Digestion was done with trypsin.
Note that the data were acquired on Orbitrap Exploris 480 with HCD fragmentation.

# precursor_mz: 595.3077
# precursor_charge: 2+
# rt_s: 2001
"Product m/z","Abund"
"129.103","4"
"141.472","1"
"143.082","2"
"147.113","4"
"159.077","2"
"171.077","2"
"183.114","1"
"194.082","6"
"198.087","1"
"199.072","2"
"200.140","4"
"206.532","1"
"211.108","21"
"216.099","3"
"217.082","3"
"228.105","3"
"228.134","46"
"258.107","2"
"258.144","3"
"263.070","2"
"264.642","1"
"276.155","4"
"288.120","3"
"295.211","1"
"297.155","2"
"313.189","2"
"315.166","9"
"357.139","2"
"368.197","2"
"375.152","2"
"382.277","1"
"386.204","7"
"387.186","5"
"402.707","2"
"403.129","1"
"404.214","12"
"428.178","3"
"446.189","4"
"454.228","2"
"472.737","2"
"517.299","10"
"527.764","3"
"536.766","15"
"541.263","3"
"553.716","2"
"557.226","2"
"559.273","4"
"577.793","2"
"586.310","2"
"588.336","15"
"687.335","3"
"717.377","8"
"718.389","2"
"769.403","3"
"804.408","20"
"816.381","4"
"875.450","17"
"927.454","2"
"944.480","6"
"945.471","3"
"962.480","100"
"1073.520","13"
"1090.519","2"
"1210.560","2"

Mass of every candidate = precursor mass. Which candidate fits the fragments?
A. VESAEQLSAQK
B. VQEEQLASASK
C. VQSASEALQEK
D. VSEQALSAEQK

VQSASEALQEK, option C. Match counts for b and y ions: 3 for A, 4 for B, 13 for C and 3 for D.

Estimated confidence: almost certain, 99%
Peaks accounted for:
129.103	y1-18
147.113	y1
159.077	int. SA
198.087	int. QS-18
199.072	int. SE-18
200.140	a2
211.108	b2-17
216.099	int. QS
217.082	int. SE
228.134	b2
258.107	int. QE
258.144	y2-18
276.155	y2
288.120	int. ASE
297.155	b3-18
313.189	int. ALQ
315.166	b3
368.197	b4-18
375.152	int. SASE
386.204	b4
387.186	y3-17
402.707	y7(2+)
404.214	y3
472.737	y9-18(2+)
517.299	y4
536.766	y10-18(2+)
588.336	y5
717.377	y6
804.408	y7
875.450	y8
962.480	y9
1073.520	y10-17